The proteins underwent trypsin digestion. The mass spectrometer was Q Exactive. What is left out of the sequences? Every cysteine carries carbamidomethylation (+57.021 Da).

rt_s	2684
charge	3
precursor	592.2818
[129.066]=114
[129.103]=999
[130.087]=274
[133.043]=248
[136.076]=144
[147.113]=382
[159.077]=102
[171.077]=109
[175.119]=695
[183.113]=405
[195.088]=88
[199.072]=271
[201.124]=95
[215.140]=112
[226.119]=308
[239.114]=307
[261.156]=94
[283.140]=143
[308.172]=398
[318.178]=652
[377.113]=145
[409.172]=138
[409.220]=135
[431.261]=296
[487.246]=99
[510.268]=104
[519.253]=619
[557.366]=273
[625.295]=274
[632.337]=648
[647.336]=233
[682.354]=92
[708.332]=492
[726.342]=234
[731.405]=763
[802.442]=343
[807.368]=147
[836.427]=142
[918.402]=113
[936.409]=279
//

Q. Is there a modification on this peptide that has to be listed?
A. None to report.

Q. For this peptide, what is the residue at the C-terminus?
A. Lysine (K).

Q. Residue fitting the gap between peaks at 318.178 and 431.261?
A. Delta = 113.083; match: leucine or isoleucine (L/I) (residue mass 113.084).

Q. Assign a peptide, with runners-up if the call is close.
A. HTVATDTLECSEIGNK (confident, 99%)

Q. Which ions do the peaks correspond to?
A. 129.103 = y1-H2O; 130.087 = y1-NH3; 133.043 = imm(C(cam)); 147.113 = y1; 239.114 = b2; 261.156 = y2; 318.178 = y3; 377.113 = int(ECS); 409.220 = b4; 431.261 = y4; 510.268 = b5; 625.295 = b6; 647.336 = y6; 708.332 = b7-H2O; 726.342 = b7; 807.368 = y7; 918.402 = y8-H2O; 936.409 = y8

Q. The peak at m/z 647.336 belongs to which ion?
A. Ion y6 is the peak at m/z 647.336: the last 6 residues (SEIGNK), charge 1+.

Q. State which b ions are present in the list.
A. b2, b4, b5, b6 and b7.

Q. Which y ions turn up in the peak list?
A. y1, y2, y3, y4, y6, y7 and y8.